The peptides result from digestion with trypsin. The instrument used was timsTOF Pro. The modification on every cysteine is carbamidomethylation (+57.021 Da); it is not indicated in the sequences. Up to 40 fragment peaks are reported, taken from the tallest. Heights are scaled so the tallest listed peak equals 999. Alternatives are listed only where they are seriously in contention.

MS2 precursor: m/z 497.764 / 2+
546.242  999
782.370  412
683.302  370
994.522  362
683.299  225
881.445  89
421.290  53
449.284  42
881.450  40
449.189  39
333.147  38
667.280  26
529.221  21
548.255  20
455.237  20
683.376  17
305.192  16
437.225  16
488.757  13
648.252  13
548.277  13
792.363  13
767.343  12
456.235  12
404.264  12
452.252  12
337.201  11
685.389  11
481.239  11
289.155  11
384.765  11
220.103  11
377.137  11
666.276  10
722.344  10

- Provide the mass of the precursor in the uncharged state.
  M = (m/z − 1.00728) × 2 = 993.513 Da.

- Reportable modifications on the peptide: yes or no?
  No, none.

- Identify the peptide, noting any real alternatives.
  LVVHPCNR
Estimated probability: 99%

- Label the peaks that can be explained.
  y3 at 449.19, y4 at 546.24, y5 at 683.30, y6 at 782.37, y7 at 881.45, b4 at 449.28, y4-NH3 at 529.22, y5-NH3 at 666.28, a4 at 421.29, p-H2O²⁺ at 488.76, p at 994.52